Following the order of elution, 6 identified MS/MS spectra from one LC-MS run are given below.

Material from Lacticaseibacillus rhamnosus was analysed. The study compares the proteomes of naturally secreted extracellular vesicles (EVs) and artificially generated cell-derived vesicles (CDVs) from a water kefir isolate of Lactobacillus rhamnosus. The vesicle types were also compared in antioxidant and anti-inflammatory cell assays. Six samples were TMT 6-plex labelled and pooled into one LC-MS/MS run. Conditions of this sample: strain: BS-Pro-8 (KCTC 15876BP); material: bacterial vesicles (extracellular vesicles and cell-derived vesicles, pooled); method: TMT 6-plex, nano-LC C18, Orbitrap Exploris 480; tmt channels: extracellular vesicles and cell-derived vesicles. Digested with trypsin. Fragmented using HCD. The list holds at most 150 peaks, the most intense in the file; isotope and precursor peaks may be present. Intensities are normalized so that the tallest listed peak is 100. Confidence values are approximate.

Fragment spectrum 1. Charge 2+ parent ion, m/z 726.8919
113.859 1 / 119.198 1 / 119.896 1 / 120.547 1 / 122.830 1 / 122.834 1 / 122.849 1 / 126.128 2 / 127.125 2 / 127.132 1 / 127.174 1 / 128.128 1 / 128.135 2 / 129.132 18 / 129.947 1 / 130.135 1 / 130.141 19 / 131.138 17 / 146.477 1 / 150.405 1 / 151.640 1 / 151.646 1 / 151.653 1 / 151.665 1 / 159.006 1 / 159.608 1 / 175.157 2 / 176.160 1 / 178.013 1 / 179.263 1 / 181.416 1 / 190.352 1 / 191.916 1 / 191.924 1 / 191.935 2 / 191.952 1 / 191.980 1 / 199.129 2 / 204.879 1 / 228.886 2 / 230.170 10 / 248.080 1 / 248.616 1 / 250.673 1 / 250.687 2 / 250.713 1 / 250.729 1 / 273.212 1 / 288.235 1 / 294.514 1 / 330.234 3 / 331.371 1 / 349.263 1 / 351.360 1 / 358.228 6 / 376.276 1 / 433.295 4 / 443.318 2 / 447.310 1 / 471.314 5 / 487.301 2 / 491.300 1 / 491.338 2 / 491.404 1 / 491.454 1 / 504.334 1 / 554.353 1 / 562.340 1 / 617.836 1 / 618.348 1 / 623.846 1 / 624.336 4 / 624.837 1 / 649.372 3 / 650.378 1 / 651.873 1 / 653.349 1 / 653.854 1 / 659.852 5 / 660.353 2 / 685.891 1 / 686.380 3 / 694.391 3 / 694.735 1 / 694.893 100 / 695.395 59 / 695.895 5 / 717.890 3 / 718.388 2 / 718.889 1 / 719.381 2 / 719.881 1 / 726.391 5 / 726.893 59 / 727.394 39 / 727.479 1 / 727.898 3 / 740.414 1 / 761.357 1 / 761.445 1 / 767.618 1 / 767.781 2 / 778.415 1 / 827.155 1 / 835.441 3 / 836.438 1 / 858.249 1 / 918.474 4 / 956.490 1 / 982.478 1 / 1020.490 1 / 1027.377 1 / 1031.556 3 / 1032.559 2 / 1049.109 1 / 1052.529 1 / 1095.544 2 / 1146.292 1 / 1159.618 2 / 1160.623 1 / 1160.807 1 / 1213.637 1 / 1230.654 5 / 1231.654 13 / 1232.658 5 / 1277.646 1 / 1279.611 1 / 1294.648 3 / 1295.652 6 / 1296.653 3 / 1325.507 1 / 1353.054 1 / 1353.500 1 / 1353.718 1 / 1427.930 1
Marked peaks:
376.276	y1
433.295	y2
562.340	y3
649.372	y4
778.415	y5
835.441	y6
982.478	y7
1095.544	y8
358.228	b1
471.314	b2
618.348	b3
1020.490	b7
918.474	y7-CH4SO
1031.556	y8-CH4SO
554.353	b3-CH4SO
740.414	b5-CH4SO
956.490	b7-CH4SO
330.234	a1
443.318	a2
694.893	precursor-CH4SO++
717.890	precursor-H2O++
726.893	precursor++
230.170	cleaved tag
126.128	reporter
127.125	reporter
127.132	reporter
128.128	reporter
128.135	reporter
129.132	reporter
130.135	reporter
130.141	reporter
131.138	reporter
650.378	y4 13C
695.395	precursor-CH4SO++ 13C
695.895	precursor-CH4SO++ 13C2
718.388	precursor-H2O++ 13C
718.889	precursor-H2O++ 13C2
727.394	precursor++ 13C
727.898	precursor++ 13C2
836.438	y6 13C
1032.559	y8-CH4SO 13C
Leading candidate: [TMT6plex]-QLM[Oxidation]GESEGK[TMT6plex]
Assignment confidence: highly likely
Not ruled out: n/a
Modifications: a TMT 6/10/11-plex tag on the N-terminus, oxidation on M3 and a TMT 6/10/11-plex tag on K9
Molecular formula: C55[13C]8H107N13[15N]2O21S
Monoisotopic mass: 1451.7696 Da
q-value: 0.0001
Source protein: Glucose-6-phosphate isomerase (pgi, A0A807RKA1)
Position in protein: 284-292
Measured neutral mass: 1451.769 Da
Residues whose order the peaks leave open: none

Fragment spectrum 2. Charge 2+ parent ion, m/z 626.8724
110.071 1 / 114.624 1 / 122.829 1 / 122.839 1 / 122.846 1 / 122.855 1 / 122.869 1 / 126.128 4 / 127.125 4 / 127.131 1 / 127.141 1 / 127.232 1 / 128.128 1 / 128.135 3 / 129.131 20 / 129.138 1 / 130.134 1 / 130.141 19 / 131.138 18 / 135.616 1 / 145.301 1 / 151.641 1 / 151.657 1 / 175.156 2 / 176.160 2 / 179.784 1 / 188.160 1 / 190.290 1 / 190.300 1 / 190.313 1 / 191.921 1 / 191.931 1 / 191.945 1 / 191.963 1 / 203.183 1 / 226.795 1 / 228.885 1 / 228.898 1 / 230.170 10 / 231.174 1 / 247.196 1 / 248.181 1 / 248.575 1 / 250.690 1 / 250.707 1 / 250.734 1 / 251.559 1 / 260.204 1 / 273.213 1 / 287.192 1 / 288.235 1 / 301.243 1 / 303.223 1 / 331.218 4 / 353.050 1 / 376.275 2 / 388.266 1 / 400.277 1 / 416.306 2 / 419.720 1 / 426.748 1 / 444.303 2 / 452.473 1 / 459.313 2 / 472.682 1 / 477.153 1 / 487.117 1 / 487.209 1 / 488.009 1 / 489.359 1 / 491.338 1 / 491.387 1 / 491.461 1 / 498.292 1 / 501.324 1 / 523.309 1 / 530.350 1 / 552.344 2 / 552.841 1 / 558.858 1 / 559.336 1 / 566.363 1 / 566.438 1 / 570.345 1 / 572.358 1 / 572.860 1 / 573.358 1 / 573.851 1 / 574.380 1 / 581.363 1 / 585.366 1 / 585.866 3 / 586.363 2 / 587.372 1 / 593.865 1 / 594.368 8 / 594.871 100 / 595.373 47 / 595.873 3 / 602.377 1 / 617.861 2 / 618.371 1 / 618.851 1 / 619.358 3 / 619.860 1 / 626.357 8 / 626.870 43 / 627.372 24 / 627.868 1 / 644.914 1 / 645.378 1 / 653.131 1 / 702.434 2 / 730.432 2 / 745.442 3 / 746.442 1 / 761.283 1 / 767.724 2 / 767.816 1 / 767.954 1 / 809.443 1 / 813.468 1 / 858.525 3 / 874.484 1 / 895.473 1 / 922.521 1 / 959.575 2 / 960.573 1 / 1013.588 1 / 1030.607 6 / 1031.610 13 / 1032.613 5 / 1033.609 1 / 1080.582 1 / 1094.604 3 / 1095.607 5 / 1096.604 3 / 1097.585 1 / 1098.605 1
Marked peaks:
376.275	y1
523.309	y2
809.443	y5
922.521	y6
331.218	b1
444.303	b2
501.324	b3
602.377	b4
730.432	b5
459.313	y2-CH4SO
587.372	y3-CH4SO
745.442	y5-CH4SO
858.525	y6-CH4SO
813.468	b6-CH4SO
303.223	a1
416.306	a2
574.380	a4
702.434	a5
594.871	precursor-CH4SO++
617.861	precursor-H2O++
626.870	precursor++
230.170	cleaved tag
126.128	reporter
127.125	reporter
127.131	reporter
128.128	reporter
128.135	reporter
129.131	reporter
129.138	reporter
130.134	reporter
130.141	reporter
131.138	reporter
231.174	cleaved tag 13C
595.373	precursor-CH4SO++ 13C
595.873	precursor-CH4SO++ 13C2
627.372	precursor++ 13C
627.868	precursor++ 13C2
746.442	y5-CH4SO 13C
Leading candidate: [TMT6plex]-TLGTQM[Oxidation]K[TMT6plex]
Assignment confidence: highly likely
Not ruled out: n/a
Modifications: a TMT 6/10/11-plex tag on the N-terminus, oxidation on M6 and a TMT 6/10/11-plex tag on K7
Molecular formula: C48[13C]8H99N11[15N]2O16S
Monoisotopic mass: 1251.7263 Da
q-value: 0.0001
Source protein: Carbamoyl phosphate synthase large chain (carB, A0A5P5ZBW6)
Position in protein: 371-377
Measured neutral mass: 1251.730 Da
Residues whose order the peaks leave open: none

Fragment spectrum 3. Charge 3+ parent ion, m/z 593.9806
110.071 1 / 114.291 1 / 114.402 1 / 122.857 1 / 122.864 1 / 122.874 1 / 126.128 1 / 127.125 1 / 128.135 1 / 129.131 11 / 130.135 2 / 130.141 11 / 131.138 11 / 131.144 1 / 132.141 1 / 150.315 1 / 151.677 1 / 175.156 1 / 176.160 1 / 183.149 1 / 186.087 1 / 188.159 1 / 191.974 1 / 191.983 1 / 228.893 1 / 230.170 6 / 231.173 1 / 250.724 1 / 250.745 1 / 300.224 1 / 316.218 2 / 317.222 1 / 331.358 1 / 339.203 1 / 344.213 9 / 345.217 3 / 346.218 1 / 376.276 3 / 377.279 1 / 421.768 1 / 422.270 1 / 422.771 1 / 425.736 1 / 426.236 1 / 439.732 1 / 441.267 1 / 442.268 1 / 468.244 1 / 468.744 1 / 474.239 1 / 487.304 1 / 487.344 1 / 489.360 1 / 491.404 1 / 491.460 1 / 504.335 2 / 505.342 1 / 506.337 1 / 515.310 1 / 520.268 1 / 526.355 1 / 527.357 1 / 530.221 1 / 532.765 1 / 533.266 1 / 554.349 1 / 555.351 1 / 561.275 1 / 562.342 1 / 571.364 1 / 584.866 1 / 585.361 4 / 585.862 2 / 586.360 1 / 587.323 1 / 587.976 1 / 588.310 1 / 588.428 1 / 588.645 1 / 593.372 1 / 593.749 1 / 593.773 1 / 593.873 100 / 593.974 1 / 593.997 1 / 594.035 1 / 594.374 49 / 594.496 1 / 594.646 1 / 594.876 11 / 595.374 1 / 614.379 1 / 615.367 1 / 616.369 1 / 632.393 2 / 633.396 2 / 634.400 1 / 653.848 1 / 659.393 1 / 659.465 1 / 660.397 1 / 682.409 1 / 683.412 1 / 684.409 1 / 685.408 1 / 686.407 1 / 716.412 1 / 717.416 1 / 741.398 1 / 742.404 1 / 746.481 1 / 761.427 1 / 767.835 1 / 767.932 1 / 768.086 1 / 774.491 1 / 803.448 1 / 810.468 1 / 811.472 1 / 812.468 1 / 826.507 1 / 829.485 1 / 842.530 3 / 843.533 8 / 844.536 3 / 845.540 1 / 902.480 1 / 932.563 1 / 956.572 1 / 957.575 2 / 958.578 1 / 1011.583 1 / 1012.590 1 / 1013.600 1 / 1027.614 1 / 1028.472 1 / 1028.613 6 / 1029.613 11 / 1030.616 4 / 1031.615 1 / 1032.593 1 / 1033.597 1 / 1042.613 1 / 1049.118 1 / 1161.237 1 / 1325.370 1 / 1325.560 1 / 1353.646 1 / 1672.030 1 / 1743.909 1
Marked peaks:
376.276	y1
562.342	y3
659.393	y4
716.412	y5
902.480	y7
520.268	y8++
653.848	y11++
474.239	b2
587.323	b3
741.398	b5
439.732	b6++
468.244	b7++
532.765	b8++
561.275	b9++
487.304	y2-H2O
587.976	precursor-H2O+++
110.071	immonium H
230.170	cleaved tag
126.128	reporter
127.125	reporter
128.135	reporter
129.131	reporter
130.135	reporter
130.141	reporter
131.138	reporter
131.144	reporter
132.141	reporter 13C
231.173	cleaved tag 13C
377.279	y1 13C
468.744	b7++ 13C
533.266	b8++ 13C
588.310	precursor-H2O+++ 13C
588.645	precursor-H2O+++ 13C2
660.397	y4 13C
717.416	y5 13C
742.404	b5 13C
Leading candidate: [TMT6plex]-EDLPGHGEGPGEK[TMT6plex]
Assignment confidence: highly likely
Not ruled out: n/a
Modifications: a TMT 6/10/11-plex tag on the N-terminus and a TMT 6/10/11-plex tag on K13
Molecular formula: C71[13C]8H124N18[15N]2O26
Monoisotopic mass: 1778.9205 Da
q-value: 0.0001
Measured neutral mass: 1778.920 Da
Residues whose order the peaks leave open: E1-D2, P4-G5, G11-E12

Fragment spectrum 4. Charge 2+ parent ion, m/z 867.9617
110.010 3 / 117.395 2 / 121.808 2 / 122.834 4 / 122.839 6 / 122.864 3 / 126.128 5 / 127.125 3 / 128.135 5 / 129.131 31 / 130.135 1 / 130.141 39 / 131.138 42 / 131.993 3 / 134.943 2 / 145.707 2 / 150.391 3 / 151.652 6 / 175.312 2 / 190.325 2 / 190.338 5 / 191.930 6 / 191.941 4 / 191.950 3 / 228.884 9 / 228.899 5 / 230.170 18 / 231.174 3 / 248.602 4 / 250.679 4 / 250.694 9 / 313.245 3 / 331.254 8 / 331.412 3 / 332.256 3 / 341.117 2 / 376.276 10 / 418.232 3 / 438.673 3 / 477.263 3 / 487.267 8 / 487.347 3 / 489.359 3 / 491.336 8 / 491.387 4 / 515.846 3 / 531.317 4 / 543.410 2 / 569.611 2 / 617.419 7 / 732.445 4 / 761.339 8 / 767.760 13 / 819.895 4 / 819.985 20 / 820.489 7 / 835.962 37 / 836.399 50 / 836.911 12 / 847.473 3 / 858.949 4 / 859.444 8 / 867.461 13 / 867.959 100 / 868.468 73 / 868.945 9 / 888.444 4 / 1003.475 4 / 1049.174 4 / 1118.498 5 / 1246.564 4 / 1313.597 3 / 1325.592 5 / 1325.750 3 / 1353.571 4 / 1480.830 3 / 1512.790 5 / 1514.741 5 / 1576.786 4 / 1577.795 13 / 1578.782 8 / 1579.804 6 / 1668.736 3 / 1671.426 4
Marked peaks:
376.276	y1
489.359	y2
617.419	y3
732.445	y4
847.473	y5
418.232	b2
531.317	b3
888.444	b6
1003.475	b7
1118.498	b8
1246.564	b9
858.949	precursor-H2O++
859.444	precursor-NH3++
867.959	precursor++
230.170	cleaved tag
126.128	reporter
127.125	reporter
128.135	reporter
129.131	reporter
130.135	reporter
130.141	reporter
131.138	reporter
231.174	cleaved tag 13C
868.468	precursor++ 13C
Leading candidate: [TMT6plex]-GMLNQDDDQIK[TMT6plex]
Assignment confidence: highly likely
Not ruled out: n/a
Modifications: a TMT 6/10/11-plex tag on the N-terminus and a TMT 6/10/11-plex tag on K11
Molecular formula: C67[13C]8H125N17[15N]2O25S
Monoisotopic mass: 1733.9024 Da
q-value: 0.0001
Measured neutral mass: 1733.909 Da
Residues whose order the peaks leave open: G1-M2, N4-D6

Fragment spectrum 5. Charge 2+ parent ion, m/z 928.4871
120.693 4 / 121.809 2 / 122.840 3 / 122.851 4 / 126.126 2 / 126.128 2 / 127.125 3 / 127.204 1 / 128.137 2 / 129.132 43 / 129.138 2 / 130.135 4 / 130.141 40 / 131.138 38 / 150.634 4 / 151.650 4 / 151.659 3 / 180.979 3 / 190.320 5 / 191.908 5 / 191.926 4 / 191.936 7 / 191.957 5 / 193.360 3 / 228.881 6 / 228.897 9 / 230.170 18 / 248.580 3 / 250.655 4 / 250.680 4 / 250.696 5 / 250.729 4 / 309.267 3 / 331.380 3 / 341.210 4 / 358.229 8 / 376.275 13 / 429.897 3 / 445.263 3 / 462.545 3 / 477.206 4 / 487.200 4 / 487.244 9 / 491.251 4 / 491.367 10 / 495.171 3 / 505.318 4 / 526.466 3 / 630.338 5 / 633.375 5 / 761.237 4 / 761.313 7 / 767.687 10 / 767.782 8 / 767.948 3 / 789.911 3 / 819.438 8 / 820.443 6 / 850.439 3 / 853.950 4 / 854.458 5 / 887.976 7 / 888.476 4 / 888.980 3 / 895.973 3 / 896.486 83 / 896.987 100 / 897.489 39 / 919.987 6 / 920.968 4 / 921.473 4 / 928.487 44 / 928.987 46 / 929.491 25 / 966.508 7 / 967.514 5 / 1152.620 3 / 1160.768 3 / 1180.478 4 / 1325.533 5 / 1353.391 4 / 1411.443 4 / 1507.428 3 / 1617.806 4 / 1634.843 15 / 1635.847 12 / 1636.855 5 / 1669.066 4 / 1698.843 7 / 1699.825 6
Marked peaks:
376.275	y1
505.318	y2
633.375	y3
819.438	y5
966.508	y6
358.229	b1
445.263	b2
630.338	b4
896.486	precursor-CH4SO++
928.487	precursor++
230.170	cleaved tag
126.126	reporter
126.128	reporter
127.125	reporter
128.137	reporter
129.132	reporter
129.138	reporter
130.135	reporter
130.141	reporter
131.138	reporter
820.443	y5 13C
896.987	precursor-CH4SO++ 13C
897.489	precursor-CH4SO++ 13C2
928.987	precursor++ 13C
929.491	precursor++ 13C2
967.514	y6 13C
Leading candidate: [TMT6plex]-QSGQM[Oxidation]IFGEQEK[TMT6plex]
Assignment confidence: highly likely
Not ruled out: n/a
Modifications: a TMT 6/10/11-plex tag on the N-terminus, oxidation on M5 and a TMT 6/10/11-plex tag on K12
Molecular formula: C74[13C]8H132N18[15N]2O26S
Monoisotopic mass: 1854.9551 Da
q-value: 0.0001
Source protein: PTS system mannose-specific EIIAB component (manX, A0A0D6U8M1)
Position in protein: 18-29
Measured neutral mass: 1854.960 Da
Residues whose order the peaks leave open: G3-Q4, M5-I6, G8-E9

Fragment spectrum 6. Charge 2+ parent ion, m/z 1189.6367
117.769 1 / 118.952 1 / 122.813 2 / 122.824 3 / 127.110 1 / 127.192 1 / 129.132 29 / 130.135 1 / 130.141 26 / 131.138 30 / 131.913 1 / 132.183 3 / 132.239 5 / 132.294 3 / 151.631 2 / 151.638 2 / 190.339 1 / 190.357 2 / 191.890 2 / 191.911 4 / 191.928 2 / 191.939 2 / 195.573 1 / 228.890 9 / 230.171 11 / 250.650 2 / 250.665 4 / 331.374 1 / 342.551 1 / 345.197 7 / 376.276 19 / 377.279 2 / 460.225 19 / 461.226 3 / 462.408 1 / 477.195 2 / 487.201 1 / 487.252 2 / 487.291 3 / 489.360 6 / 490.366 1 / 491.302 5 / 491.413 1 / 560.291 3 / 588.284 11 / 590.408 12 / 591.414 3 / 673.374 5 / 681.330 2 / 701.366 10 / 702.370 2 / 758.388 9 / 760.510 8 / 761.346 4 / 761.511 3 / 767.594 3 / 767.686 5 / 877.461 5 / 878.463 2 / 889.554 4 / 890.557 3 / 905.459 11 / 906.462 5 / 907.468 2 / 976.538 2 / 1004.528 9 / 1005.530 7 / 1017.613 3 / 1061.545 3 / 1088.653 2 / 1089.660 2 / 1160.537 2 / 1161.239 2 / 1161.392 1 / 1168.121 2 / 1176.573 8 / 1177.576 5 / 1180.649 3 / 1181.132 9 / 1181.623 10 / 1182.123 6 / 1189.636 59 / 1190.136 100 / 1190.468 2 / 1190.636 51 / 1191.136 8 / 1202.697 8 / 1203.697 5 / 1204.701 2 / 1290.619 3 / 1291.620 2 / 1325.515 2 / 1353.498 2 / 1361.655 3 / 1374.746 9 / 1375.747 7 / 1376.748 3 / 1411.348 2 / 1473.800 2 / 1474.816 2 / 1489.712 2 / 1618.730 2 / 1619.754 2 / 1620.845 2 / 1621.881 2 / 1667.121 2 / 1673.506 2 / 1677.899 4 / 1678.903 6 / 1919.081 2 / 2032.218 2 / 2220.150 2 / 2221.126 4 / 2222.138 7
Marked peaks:
376.276	y1
489.360	y2
590.408	y3
760.510	y5
889.554	y6
1017.613	y7
1088.653	y8
1202.697	y9
1374.746	y11
1473.800	y12
1677.899	y14
345.197	b1
460.225	b2
588.284	b3
701.366	b4
758.388	b5
905.459	b6
1004.528	b7
1061.545	b8
1176.573	b9
1290.619	b10
1361.655	b11
1489.712	b12
560.291	a3
673.374	a4
877.461	a6
1181.132	precursor-NH3++
1189.636	precursor++
230.171	cleaved tag
129.132	reporter
130.135	reporter
130.141	reporter
131.138	reporter
377.279	y1 13C
461.226	b2 13C
490.366	y2 13C
591.414	y3 13C
702.370	b4 13C
761.511	y5 13C
878.463	a6 13C
890.557	y6 13C
906.462	b6 13C
907.468	b6 13C2
1005.530	b7 13C
1089.660	y8 13C
1177.576	b9 13C
1190.136	precursor++ 13C
1190.636	precursor++ 13C2
1191.136	precursor++ 13C3
1203.697	y9 13C
1204.701	y9 13C2
1291.620	b10 13C
1375.747	y11 13C
1376.748	y11 13C2
1474.816	y12 13C
1678.903	y14 13C
Leading candidate: [TMT6plex]-DDQLGFVGDNAQEGITLK[TMT6plex]
Assignment confidence: almost certain
Not ruled out: n/a
Modifications: a TMT 6/10/11-plex tag on the N-terminus and a TMT 6/10/11-plex tag on K18
Molecular formula: C98[13C]8H170N24[15N]2O35
Monoisotopic mass: 2377.2531 Da
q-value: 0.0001
Measured neutral mass: 2377.259 Da
Residues whose order the peaks leave open: G14-I15